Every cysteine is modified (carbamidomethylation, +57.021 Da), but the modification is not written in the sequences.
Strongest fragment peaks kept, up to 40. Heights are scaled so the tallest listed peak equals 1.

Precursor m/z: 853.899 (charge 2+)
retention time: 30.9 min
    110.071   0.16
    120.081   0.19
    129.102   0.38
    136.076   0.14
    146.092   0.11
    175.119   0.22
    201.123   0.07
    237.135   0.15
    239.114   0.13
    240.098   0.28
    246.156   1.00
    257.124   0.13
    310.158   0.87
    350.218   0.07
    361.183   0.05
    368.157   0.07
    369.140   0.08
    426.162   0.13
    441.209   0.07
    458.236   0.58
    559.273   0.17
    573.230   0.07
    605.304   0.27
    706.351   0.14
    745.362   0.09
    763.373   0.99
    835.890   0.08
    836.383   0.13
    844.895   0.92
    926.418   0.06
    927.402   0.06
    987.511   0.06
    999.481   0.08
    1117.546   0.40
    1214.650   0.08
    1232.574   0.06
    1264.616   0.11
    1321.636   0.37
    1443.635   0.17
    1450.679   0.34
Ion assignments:
175.119 y1
246.156 y2
361.183 y3
458.236 y4
605.304 y5
706.351 y6
763.373 y7
1117.546 y8
559.273 y8²⁺
1264.616 y9
1321.636 y10
1450.679 y11
257.124 b2
441.209 y4-NH3
745.362 y7-H2O
239.114 b2-H2O
240.098 b2-NH3
368.157 b3-H2O
369.140 b3-NH3
426.162 b4-NH3
573.230 b5-NH3
926.418 b6-H2O
927.402 b6-NH3
1443.635 b11-H2O
844.895 p-H2O²⁺
120.081 immonium F
Possible sequences:
  QQEGFK(+226.08)GTFPDAR, high
Chemical formula: C75H111N21O23S
Calculated monoisotopic mass: 1705.7882 Da
Intensity explained: 74%
Protein match: Non-POU domain-containing octamer-binding protein (NONO, Q15233)
Residues: 366-378
Order not shown by the fragments: none

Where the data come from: The sample was obtained from Homo sapiens. TurboID streptavidin pull-down gel bands; reduction, alkylation, in-gel trypsin digestion. Protease used: trypsin. Fragmentation mode: HCD.